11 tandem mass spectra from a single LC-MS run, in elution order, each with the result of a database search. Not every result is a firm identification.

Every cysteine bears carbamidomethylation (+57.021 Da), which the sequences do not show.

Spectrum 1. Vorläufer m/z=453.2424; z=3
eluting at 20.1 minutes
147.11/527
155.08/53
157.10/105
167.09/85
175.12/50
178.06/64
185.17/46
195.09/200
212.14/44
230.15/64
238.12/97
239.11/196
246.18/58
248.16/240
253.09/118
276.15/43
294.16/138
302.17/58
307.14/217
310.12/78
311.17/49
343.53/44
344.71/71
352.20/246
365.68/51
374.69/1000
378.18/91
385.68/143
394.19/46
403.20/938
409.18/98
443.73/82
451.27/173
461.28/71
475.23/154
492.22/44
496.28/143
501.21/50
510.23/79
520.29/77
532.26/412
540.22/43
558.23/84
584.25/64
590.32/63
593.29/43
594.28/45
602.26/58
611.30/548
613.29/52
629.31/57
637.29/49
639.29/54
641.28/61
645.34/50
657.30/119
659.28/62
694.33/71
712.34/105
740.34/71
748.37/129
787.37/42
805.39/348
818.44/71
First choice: QNSPIDLEASKR
Confidence: 90%
Next best: nothing close
Molecular formula: C56H96N18O21; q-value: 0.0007
Marked peaks:
175.12 → y1
343.53 → y9^3+
409.18 → b4-H2O
461.28 → y4
590.32 → y5
637.29 → b6-H2O
818.44 → y7
Likely co-fragmented peptide: THIVCTLGPACK, 3+, precursor 452.90. Ions: y1 147.11, b2 239.11, y2 307.14, b3 352.20, y3 378.18, b4 451.27, y4 475.23, y5 532.26, y6 645.34, b6 712.34

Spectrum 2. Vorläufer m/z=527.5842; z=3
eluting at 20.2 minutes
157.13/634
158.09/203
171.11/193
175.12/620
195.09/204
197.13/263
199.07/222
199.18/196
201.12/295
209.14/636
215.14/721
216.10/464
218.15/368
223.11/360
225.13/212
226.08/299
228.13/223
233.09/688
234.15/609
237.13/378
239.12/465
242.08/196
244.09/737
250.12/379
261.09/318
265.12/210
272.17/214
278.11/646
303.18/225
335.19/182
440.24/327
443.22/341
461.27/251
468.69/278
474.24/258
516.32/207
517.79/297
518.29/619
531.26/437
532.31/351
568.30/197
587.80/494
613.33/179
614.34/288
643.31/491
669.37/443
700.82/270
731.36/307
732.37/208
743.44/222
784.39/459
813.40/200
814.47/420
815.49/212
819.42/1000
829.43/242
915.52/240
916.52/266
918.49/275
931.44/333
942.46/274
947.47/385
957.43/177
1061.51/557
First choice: YNELNYDHANLSK
Confidence: 99%
Next best: nothing close
Molecular formula: C69H101N19O24; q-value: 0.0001
Marked peaks:
234.15 → y2
250.12 → a2
261.09 → b2-NH3
278.11 → b2
335.19 → y6^2+
461.27 → y4
474.24 → y8^2+
531.26 → y9^2+
532.31 → y5
587.80 → y10^2+
643.31 → y11-H2O^2+
669.37 → y6
700.82 → y12-NH3^2+
784.39 → y7
947.47 → y8
1061.51 → y9

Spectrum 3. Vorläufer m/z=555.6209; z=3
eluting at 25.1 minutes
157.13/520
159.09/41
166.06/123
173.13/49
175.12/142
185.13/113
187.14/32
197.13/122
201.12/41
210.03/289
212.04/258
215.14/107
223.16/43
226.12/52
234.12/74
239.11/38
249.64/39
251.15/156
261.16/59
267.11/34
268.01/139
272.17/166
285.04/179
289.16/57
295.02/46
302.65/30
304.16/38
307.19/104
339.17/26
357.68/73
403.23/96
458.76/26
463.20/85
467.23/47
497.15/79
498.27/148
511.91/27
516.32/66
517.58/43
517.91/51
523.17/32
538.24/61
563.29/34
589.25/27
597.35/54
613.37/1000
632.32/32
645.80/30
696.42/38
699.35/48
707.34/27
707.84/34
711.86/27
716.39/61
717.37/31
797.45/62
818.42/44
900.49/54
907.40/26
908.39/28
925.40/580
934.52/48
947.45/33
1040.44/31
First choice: ELNCTIHTVVPEPR
Confidence: 90%
Next best: nothing close
Molecular formula: C71H117N21O23S; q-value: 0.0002
Marked peaks:
175.12 → y1
215.14 → a2
249.64 → y4^2+
272.17 → y2
339.17 → b3-H2O
458.76 → y8-H2O^2+
498.27 → y4
696.42 → y6
711.86 → y12^2+
797.45 → y7
934.52 → y8

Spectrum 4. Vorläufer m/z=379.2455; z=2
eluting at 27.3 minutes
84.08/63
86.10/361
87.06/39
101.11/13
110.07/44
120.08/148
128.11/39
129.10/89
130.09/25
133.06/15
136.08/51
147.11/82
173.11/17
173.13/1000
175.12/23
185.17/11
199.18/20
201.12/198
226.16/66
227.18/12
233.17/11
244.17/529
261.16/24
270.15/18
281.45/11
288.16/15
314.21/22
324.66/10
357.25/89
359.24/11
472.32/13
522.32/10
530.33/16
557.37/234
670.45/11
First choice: SISILPK
Confidence: 99%
Next best: nothing close
Molecular formula: C35H64N8O10; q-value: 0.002
Marked peaks:
84.08 → imm(K-NH3)
86.10 → imm(L/I)
101.11 → imm(K)
129.10 → y1-H2O
130.09 → y1-NH3
147.11 → y1
173.13 → a2
201.12 → b2
226.16 → y2-H2O
244.17 → y2
270.15 → b3-H2O
288.16 → b3
314.21 → int(ISI)
357.25 → y3
557.37 → y5
670.45 → y6

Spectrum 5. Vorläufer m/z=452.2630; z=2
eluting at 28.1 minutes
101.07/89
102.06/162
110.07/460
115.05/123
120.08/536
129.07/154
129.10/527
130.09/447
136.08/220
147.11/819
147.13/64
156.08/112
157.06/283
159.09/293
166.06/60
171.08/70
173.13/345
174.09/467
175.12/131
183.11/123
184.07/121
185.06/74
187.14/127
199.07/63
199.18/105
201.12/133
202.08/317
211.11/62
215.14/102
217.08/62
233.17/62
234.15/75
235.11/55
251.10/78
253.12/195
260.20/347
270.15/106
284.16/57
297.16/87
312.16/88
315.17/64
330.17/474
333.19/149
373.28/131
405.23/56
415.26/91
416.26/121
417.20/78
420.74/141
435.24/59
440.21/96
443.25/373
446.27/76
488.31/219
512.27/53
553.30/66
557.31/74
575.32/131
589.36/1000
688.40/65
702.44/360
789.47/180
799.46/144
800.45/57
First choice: NSITDIIK
Confidence: 99%
Next best: nothing close
Molecular formula: C39H70N10O14; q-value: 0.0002
Marked peaks:
129.10 → y1-H2O
130.09 → y1-NH3
147.11 → y1
173.13 → int(SI-CO)
174.09 → a2
183.11 → int(SI-H2O)
184.07 → b2-H2O
185.06 → b2-NH3
187.14 → int(IT-CO)
199.07 → int(TD-H2O)
201.12 → int(SI)
202.08 → b2
215.14 → int(IT)
217.08 → int(TD)
260.20 → y2
297.16 → b3-H2O
312.16 → int(ITD-H2O)
315.17 → b3
330.17 → int(ITD)
373.28 → y3
417.20 → int(SITD)
443.25 → int(ITDI)
488.31 → y4
589.36 → y5
702.44 → y6
789.47 → y7

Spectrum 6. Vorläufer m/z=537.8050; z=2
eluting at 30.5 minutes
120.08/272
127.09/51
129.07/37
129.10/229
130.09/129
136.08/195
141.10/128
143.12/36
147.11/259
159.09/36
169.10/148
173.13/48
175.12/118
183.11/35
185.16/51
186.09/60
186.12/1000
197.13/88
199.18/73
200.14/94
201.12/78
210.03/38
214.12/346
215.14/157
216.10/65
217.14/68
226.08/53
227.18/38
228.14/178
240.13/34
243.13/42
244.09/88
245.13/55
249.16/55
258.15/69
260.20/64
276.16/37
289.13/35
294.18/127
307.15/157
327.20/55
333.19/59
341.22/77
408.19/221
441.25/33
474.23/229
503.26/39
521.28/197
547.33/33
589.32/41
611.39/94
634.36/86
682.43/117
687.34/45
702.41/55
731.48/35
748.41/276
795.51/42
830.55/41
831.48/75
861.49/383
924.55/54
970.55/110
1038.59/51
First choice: NVINILTCK
Confidence: 99%
Next best: nothing close
Molecular formula: C46H83N13O14S; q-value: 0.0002
Marked peaks:
129.10 → y1-H2O
130.09 → y1-NH3
147.11 → y1
186.12 → a2
197.13 → int(LT-H2O)
199.18 → int(IL-CO)
200.14 → int(IN-CO)
214.12 → b2
215.14 → int(LT)
227.18 → int(IL)
228.14 → int(IN)
289.13 → y2-H2O
307.15 → y2
327.20 → b3
341.22 → int(INI)
408.19 → y3
441.25 → b4
503.26 → y4-H2O
521.28 → y4
634.36 → y5
748.41 → y6
861.49 → y7

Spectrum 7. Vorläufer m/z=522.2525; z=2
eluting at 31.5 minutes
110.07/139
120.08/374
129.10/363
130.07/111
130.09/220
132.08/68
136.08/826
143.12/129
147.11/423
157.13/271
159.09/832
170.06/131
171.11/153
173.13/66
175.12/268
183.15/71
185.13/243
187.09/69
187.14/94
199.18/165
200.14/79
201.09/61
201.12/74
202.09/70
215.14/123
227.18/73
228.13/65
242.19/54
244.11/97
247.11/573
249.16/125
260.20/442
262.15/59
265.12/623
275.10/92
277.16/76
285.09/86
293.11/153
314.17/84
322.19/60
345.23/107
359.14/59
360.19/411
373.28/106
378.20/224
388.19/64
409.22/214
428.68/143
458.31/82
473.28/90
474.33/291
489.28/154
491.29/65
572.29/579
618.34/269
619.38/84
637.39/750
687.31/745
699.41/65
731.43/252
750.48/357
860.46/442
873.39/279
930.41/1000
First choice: LGWDYSFR
Confidence: 99%
Next best: nothing close
Molecular formula: C50H66N12O13; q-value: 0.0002
Marked peaks:
120.08 → imm(F)
136.08 → imm(Y)
143.12 → a2
159.09 → imm(W)
171.11 → b2
175.12 → y1
322.19 → y2
359.14 → int(GWD)
409.22 → y3
428.68 → y6-NH3^2+
572.29 → y4
687.31 → y5
873.39 → y6
930.41 → y7

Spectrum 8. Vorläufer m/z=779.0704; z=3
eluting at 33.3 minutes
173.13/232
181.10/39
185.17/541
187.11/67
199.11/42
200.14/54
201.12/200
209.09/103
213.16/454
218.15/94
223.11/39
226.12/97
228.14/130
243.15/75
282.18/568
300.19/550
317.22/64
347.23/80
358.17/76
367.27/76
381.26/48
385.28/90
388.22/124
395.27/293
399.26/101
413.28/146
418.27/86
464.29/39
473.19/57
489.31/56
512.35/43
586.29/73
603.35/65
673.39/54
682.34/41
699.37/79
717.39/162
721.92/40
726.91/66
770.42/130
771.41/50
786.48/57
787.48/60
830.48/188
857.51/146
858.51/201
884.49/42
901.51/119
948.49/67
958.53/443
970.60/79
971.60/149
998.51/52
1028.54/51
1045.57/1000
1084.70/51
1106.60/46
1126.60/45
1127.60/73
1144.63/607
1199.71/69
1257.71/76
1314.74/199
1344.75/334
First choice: INICITEEKEENENILFVK
Confidence: 60%
Next best: nothing close
Marked peaks:
200.14 → a2
228.14 → b2
489.31 → y4-NH3
958.53 → y8-H2O
Likely co-fragmented peptide: NKDDLIAIENIVAK, 2+, precursor 778.44. Ions: y2 218.15, b2 243.15, y3 317.22, b3 358.17, b5 586.29, y6 673.39, b6 699.37, y8 857.51, y9 970.60

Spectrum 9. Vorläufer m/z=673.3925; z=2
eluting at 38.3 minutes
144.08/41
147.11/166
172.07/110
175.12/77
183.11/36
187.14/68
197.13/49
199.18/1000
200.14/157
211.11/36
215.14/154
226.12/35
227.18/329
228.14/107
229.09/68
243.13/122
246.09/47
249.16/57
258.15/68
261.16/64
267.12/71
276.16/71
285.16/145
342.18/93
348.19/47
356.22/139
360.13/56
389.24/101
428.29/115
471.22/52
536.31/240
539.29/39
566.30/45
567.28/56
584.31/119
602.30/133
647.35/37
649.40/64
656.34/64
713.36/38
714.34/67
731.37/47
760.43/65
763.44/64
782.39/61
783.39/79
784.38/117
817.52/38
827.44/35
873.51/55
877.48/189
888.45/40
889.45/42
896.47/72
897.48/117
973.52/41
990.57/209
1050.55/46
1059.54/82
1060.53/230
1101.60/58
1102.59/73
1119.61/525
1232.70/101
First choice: IIELNNIFLEK
Confidence: 99%
Next best: nothing close
Molecular formula: C63H104N14O18; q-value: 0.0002
Marked peaks:
147.11 → y1
199.18 → a2
200.14 → int(LN-CO)
215.14 → int(IE-CO)
227.18 → b2
228.14 → int(LN)
229.09 → int(NN)
243.13 → int(IE)
258.15 → y2-H2O
261.16 → int(IF)
276.16 → y2
342.18 → int(LNN)
356.22 → b3
389.24 → y3
471.22 → int(ELNN)
536.31 → y4
649.40 → y5
763.44 → y6
877.48 → y7
990.57 → y8
1101.60 → y9-H2O
1102.59 → y9-NH3
1119.61 → y9
1232.70 → y10

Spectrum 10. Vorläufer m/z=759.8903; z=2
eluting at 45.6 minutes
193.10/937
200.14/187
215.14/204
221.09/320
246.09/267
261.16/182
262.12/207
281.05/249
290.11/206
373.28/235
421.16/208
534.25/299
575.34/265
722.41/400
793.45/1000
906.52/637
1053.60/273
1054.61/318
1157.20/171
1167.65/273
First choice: GYMNFLAFSDLIK
Confidence: 99%
Next best: nothing close
Molecular formula: C72H107N15O19S; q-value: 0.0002
Marked peaks:
193.10 → a2
221.09 → b2
246.09 → int(MN)
261.16 → int(FL)
262.12 → int(NF)
373.28 → y3
575.34 → y5
722.41 → y6
793.45 → y7
906.52 → y8
1053.60 → y9
1054.61 → y9 13C
1167.65 → y10

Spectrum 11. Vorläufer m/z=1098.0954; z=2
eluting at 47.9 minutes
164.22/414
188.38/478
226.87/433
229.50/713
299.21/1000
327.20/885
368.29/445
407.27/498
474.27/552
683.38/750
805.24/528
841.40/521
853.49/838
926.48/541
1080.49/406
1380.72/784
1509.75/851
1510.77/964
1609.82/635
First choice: IGGVLFVEGNENLGIFEFIK
Confidence: 90%
Next best: nothing close
Molecular formula: C104H159N23O29; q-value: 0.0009
Marked peaks:
299.21 → a4
327.20 → b4
407.27 → y3
683.38 → y5
853.49 → y7
926.48 → y16-NH3^2+
1380.72 → y12
1509.75 → y13

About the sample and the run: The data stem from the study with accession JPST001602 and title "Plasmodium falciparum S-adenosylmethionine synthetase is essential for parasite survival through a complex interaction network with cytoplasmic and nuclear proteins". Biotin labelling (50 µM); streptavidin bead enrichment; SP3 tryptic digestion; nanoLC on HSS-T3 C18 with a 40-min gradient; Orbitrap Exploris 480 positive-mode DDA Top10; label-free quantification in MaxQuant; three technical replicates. Sample conditions: organism: Plasmodium falciparum; strain: NF54; extract: streptavidin pull-down of biotinylated proteins; method: nanoLC-MS/MS Orbitrap Exploris 480 DDA positive mode. Proteins were proteolysed with trypsin. Fragmentation by HCD.